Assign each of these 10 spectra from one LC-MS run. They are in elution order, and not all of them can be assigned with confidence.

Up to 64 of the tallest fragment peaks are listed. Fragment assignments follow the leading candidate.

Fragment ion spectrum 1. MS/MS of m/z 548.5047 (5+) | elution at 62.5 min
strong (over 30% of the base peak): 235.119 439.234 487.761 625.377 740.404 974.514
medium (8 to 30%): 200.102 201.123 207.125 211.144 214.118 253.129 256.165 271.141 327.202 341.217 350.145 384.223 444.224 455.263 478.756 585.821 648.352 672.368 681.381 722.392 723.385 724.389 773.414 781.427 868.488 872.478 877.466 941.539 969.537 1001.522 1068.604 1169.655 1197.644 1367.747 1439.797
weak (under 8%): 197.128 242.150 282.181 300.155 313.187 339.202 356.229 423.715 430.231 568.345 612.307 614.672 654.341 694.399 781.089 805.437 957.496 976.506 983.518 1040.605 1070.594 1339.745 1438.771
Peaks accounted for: 487.761 (y9(2+)) | 740.404 (y7) | 625.377 (y6) | 974.514 (y9) | 235.119 (int. PH) | 439.234 (y8(2+)) | 1197.644 (y23-H2O(2+)) | 256.165 (b3) | 648.352 (y18(3+)) | 877.466 (y8) | 724.389 (b22(3+)) | 681.381 (y19(3+)) | 455.263 (b6) | 781.427 (y22(3+) 13C) | 201.123 (int. VT) | 207.125 (int. PH-CO) | 200.102 (int. AAG) | 350.145 (int. PHN(deam)) | 585.821 (y11(2+)) | 214.118 (int. AAA) | 271.141 (int. AAAG) | 327.202 (b4) | 341.217 (y3) | 568.345 (b7) | 300.155 (int. GLE) | 242.150 (int. AGL) | 957.496 (y9-NH3) | 781.089 (y22(3+)) | 197.128 (int. PV) | 313.187 (int. AAGL) | 614.672 (y17(3+))
Potential peptides: {"ALAAAGLEVTSIRDVTPVPHN(deam)GARPPK": "very high"}
Elemental formula: C120H200N36O37
Precursor error: -0.1 ppm
Intensity explained: 68%
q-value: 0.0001
Protein: Small ribosomal subunit protein uS11 (rpsK, P59378)
Taxon: Streptococcus mutans
Observed mass: 2737.487 Da

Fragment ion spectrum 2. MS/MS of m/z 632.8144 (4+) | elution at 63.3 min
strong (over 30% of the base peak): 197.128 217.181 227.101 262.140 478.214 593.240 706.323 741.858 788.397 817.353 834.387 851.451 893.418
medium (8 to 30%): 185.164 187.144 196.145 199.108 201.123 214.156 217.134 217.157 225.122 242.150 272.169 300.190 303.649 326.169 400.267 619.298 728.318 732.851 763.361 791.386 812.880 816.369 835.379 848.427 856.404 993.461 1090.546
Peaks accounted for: 817.353 (y7-NH3) | 706.323 (y6) | 593.240 (y5) | 834.387 (y7) | 478.214 (y4) | 262.140 (y2) | 788.397 (y14(2+)) | 741.858 (b13(2+)) | 227.101 (int. PE) | 728.318 (b6) | 816.369 (y7-H2O) | 242.150 (int. IQ) | 856.404 (b7) | 214.156 (int. IQ-CO) | 326.169 (int. PEV) | 201.123 (int. VT) | 791.386 (b14(2+)) | 732.851 (b13-H2O(2+)) | 199.108 (int. PE-CO)
Potential peptides: {"SAYKDYKPEVTAQ(deam)VIQLDSEDK": "high"}
Elemental formula: C111H174N26O41
Precursor error: -1.8 ppm
Intensity explained: 62%
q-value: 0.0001
Protein: Foldase protein PrsA (prsA, Q8CVC6)
Taxon: Streptococcus mutans
Observed mass: 2527.228 Da

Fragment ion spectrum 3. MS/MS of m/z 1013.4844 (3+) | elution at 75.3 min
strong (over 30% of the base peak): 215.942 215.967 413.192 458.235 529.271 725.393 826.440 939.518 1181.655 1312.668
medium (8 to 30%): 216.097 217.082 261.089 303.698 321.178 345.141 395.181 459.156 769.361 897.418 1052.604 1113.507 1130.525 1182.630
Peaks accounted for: 725.393 (y7) | 826.440 (y8) | 939.518 (y9) | 1181.655 (y11) | 529.271 (y5) | 413.192 (b3) | 458.235 (y4) | 1130.525 (b9) | 1052.604 (y10) | 216.097 (int. SQ) | 897.418 (b7-NH3) | 769.361 (b6-NH3) | 217.082 (int. TD) | 261.089 (int. ME) | 321.178 (y3) | 395.181 (b3-H2O) | 345.141 (int. QTD)
Potential peptides: {"QFHPYIQTDYSESQMELITPVAHSSK with an M+2 precursor": "high"}
Elemental formula: C135H202N34O44S
Intensity explained: 74%
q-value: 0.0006
Protein: Glutathione biosynthesis bifunctional protein GshAB (gshAB, Q8DW15)
Taxon: Streptococcus mutans
Observed mass: 3037.431 Da (M+2 peak)

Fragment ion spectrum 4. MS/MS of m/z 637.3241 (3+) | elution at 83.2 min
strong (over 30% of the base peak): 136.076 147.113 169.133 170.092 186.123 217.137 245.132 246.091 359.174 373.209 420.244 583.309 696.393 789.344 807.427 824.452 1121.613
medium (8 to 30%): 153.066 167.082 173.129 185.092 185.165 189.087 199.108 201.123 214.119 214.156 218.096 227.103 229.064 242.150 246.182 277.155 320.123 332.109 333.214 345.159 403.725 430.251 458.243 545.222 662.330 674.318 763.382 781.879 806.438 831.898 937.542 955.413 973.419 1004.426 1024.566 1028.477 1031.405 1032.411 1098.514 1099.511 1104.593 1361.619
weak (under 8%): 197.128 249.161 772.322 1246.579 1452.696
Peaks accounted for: none made
Potential peptides: no reliable match
Observed mass: 1908.950 Da

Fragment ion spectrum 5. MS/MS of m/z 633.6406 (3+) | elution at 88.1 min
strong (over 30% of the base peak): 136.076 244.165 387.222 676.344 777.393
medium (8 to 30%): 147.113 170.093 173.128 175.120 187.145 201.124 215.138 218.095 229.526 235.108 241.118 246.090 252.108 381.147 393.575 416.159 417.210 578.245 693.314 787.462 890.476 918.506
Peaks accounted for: 387.222 (y3) | 777.393 (y7) | 676.344 (y6) | 218.095 (a2) | 201.124 (int. SL) | 890.476 (y8) | 241.118 (int. PE(me)) | 147.113 (y1) | 246.090 (b2) | 215.138 (int. IT) | 173.128 (int. SL-CO) | 416.159 (b4-H2O) | 187.145 (int. IT-CO)
Potential peptides: {"NMTSLDFAEITTSTPE(me)K": "low"}
Observed mass: 1897.900 Da

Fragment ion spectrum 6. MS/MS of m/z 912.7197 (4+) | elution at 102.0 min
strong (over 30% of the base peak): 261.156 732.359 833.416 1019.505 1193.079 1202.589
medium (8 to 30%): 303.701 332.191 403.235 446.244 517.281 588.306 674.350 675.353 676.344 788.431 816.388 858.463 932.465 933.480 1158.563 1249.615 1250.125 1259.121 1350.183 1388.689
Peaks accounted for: 833.416 (y9) | 732.359 (y8) | 1019.505 (y11) | 1202.589 (b12) | 1193.079 (b22-H2O(2+)) | 261.156 (y2) | 1250.125 (b23-NH3(2+)) | 517.281 (y5) | 675.353 (y7) | 858.463 (b8) | 588.306 (y6) | 1158.563 (b21(2+)) | 1249.615 (b23-H2O(2+)) | 932.465 (y10) | 332.191 (y3) | 403.235 (y4) | 1350.183 (b25-NH3(2+)) | 1388.689 (b13) | 816.388 (y9-NH3) | 674.350 (b6)
Potential peptides: {"KETPFALAGTEGWTLN(deam)GYHQLSLISVTGSANAANK": "low", "KETPFALAGTEGWTLNGYHQLSLISVTGSANAANK with an M+1 precursor": "very low"}
Protein: Multiple sugar-binding protein (msmE, Q00749)
Taxon: Streptococcus mutans
Observed mass: 3646.850 Da

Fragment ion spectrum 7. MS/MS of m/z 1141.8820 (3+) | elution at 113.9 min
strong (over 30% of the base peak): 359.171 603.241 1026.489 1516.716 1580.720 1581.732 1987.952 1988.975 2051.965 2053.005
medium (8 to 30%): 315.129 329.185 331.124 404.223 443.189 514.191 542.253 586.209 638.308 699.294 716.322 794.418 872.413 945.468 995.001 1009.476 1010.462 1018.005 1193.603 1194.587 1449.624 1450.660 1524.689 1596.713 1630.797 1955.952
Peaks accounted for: 1581.732 (b16) | 2051.965 (y19) | 1026.489 (y19(2+)) | 1580.720 (y15) | 359.171 (int. PNF) | 603.241 (b6) | 586.209 (b6-NH3) | 331.124 (int. SQD) | 1193.603 (y10) | 315.129 (int. QDA) | 1450.660 (b15-NH3) | 872.413 (y7) | 716.322 (b7) | 1955.952 (b20) | 1009.476 (y8) | 514.191 (b5-H2O) | 699.294 (b7-NH3)
Potential peptides: {"NSSQDAINAAADVLPNFLGGSADLAHSNM(ox)TYIK with an M+2 precursor": "moderate", "NSSQDAIN(deam)AAADVLPNFLGGSADLAHSNM(ox)TYIK with an M+1 precursor": "very low"}
Protein: Transketolase (tkt, Q8DW01)
Taxon: Streptococcus mutans
Observed mass: 3422.624 Da (M+2 peak)

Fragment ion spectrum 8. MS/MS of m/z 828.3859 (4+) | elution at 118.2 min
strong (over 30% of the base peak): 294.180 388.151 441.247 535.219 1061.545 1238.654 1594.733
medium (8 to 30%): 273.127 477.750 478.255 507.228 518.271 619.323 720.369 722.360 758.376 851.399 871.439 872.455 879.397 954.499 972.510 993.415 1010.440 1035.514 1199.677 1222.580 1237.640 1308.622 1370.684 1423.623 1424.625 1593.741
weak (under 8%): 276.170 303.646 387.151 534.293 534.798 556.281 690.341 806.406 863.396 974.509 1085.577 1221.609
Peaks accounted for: 1061.545 (y9) | 1594.733 (y14 13C) | 1424.625 (y12 13C) | 851.399 (y7) | 722.360 (y6) | 879.397 (b8) | 1593.741 (y14) | 1308.622 (y11) | 518.271 (y4) | 993.415 (b9-NH3) | 1423.623 (y12) | 1010.440 (b9) | 690.341 (b6-H2O)
Potential peptides: {"QTYIAMGNMMTAASMIGIDSC(cam)PIEGFHYAK with an M+2 precursor": "high"}
Elemental formula: C143H222N36O44S5
Intensity explained: 28%
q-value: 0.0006
Protein: NAD(P)H-dependent oxidoreductase (IGS65_000725, A0AAX1K3V7)
Taxon: Streptococcus mutans
Observed mass: 3309.514 Da (M+2 peak)

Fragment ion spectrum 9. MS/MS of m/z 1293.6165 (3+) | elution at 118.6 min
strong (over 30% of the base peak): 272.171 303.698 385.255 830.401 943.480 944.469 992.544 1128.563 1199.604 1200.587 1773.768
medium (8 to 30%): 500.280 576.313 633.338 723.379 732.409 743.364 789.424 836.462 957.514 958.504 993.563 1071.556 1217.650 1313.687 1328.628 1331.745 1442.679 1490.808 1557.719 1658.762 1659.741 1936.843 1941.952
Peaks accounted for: 830.401 (y7) | 272.171 (y2) | 1128.563 (y10) | 1199.604 (y11) | 385.255 (y3) | 943.480 (y8) | 992.544 (b9) | 1773.768 (y16) | 1442.679 (y13) | 1071.556 (y9) | 1328.628 (y12) | 1658.762 (y15) | 743.364 (y6) | 1557.719 (y14) | 1936.843 (y17) | 500.280 (y4) | 836.462 (b7) | 723.379 (b6) | 1217.650 (b12) | 576.313 (int. PDIHL)
Potential peptides: {"LFPDIHLGVGPAIQDGFYYDTDNEAGQISNEDLPR with an M+2 precursor": "high", "LFPDIHLGVGPAIQ(deam)DGFYYDTDNEAGQISNEDLPR with an M+1 precursor": "very low"}
Elemental formula: C173H254N44O58
Intensity explained: 73%
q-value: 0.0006
Protein: Threonine--tRNA ligase (thrS, Q8DT12)
Taxon: Streptococcus mutans
Observed mass: 3877.828 Da (M+2 peak)

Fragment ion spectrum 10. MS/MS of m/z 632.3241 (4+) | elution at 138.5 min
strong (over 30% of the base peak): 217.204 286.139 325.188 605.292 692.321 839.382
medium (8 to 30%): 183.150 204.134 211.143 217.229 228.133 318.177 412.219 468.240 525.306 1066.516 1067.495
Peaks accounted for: 692.321 (y7) | 325.188 (int. PIN) | 286.139 (b3) | 839.382 (y8) | 605.292 (y6) | 183.150 (int. PI-CO) | 318.177 (y3) | 1066.516 (y10) | 204.134 (y2) | 211.143 (int. PI) | 412.219 (int. SPIN) | 468.240 (b5-H2O) | 228.133 (int. IN)
Potential peptides: {"GDLVTVAETYISPINLFSGTENGK with an M+1 precursor": "high", "GDLVTVAETYISPIN(deam)LFSGTENGK": "very low"}
Elemental formula: C112H177N27O39
Intensity explained: 82%
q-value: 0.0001
Observed mass: 2525.267 Da (M+1 peak)

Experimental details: Sample from Streptococcus mutans serotype C. Recorded for this sample: material: cytoplasmic membrane; medium: Terleckyj defined medium; genotype: srtA deletion. The peptides result from digestion with trypsin. The measurements were made on Q Exactive HF.